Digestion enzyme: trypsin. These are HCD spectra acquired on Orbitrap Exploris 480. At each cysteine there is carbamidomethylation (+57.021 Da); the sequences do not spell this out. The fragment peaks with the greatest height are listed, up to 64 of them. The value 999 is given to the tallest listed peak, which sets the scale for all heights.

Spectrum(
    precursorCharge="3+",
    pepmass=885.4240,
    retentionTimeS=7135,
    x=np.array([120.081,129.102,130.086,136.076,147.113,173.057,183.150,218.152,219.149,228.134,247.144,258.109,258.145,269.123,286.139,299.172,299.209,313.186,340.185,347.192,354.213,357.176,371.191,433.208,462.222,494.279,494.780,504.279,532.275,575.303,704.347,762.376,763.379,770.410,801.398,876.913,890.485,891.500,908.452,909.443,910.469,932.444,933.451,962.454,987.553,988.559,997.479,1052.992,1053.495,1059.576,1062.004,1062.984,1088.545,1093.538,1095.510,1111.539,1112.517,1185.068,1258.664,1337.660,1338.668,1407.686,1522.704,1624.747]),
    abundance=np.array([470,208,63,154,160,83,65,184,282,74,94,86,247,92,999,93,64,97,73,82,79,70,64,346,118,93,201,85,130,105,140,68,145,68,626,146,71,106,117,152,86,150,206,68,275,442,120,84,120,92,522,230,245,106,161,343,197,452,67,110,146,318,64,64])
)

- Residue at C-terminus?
  Lysine, K.

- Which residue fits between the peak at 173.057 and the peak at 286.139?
  The observed gap, 113.082, agrees with the residue mass of leucine or isoleucine (L/I), 113.084.

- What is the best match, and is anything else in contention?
  DGIFVEQLETDPSKYMPEIDEAK (99%)

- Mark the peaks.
  120.081 -> immonium F, 129.102 -> y1-H2O, 130.086 -> y1-NH3, 136.076 -> immonium Y, 147.113 -> y1, 173.057 -> b2, 218.152 -> y2, 219.149 -> internal FV-CO, 247.144 -> internal FV, 258.109 -> internal EQ, 258.145 -> a3, 286.139 -> b3, 313.186 -> internal PSK, 340.185 -> internal PEI, 347.192 -> y3, 357.176 -> internal VEQ, 371.191 -> internal EQL, 433.208 -> b4, 462.222 -> y4, 532.275 -> b5, 575.303 -> y5, 704.347 -> y6, 801.398 -> y7, 876.913 -> y15++, 932.444 -> y8, 933.451 -> y16++, 997.479 -> y17++, 1052.992 -> y18-H2O++, 1053.495 -> y18-NH3++, 1062.004 -> y18++, 1095.510 -> y9, 1111.539 -> y19++, 1185.068 -> y20++, 1407.686 -> y12, 1522.704 -> y13

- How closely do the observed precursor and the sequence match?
  That is an error of +1.2 ppm, since the calculated m/z is 885.4229.

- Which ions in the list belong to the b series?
  b2, b3, b4 and b5.

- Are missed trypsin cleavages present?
  1 left uncut: after K14.

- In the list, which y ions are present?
  y1, y2, y3, y4, y5, y6, y7, y8, y9, y12, y13, y15, y16, y17, y18, y19 and y20.